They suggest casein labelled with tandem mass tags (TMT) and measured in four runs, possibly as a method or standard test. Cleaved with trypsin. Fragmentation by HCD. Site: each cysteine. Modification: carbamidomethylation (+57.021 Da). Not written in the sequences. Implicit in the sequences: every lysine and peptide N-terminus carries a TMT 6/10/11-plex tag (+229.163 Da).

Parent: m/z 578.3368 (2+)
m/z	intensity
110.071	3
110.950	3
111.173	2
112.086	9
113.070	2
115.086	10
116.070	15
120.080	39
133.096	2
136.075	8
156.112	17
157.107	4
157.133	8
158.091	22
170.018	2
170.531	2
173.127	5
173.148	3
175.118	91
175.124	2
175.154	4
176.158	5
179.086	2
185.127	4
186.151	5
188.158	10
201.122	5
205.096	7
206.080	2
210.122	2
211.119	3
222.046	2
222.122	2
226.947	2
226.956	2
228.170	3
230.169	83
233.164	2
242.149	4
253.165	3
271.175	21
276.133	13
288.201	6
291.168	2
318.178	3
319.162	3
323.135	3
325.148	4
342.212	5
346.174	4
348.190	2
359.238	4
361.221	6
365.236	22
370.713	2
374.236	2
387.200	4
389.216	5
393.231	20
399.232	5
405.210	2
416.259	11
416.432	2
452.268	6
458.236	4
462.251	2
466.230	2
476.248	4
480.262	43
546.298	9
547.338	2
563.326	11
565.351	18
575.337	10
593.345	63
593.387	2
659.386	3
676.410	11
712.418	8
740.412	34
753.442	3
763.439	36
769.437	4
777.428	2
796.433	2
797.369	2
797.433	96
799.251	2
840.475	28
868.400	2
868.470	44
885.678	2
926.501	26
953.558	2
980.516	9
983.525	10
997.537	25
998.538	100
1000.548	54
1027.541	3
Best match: YSLFGALR (prob. 0.99)
Elemental formula: C52[13C]4H87N12[15N]O13; Precursor error: -5.2 ppm; Matched intensity: 68%; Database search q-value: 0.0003; Precursor neutral mass: 1154.659 Da; Residues whose order the peaks leave open: none
Explained peaks: b5 797.433; y1 175.118; tag ion 230.169; b3 593.345; b6 868.470; b2 480.262; imm. F 120.080; y7 763.439; b4 740.412; a6 840.475; y1-NH3 158.091; a1 365.236; y2-NH3 271.175; b1 393.231; a3 565.351; int(FGA) 276.133; y6 676.410; y4 416.259; y5 563.326; b3-H2O 575.337; y5-NH3 546.298; imm. R-NH3 112.086; a4 712.418; imm. Y 136.075; int(AL-CO) 157.133; int(FG) 205.096; a2 452.268; y2 288.201; y4-NH3 399.232; int(SL) 201.122; int(LFGA) 389.216; y3-NH3 342.212; int(SL-CO) 173.127; int(GAL) 242.149; a5 769.437; y1-H2O 157.107; y3 359.238; int(AL) 185.127; int(LFG) 318.178; y6-NH3 659.386; int(SLFG) 405.210; int(SLF) 348.190; b2-H2O 462.251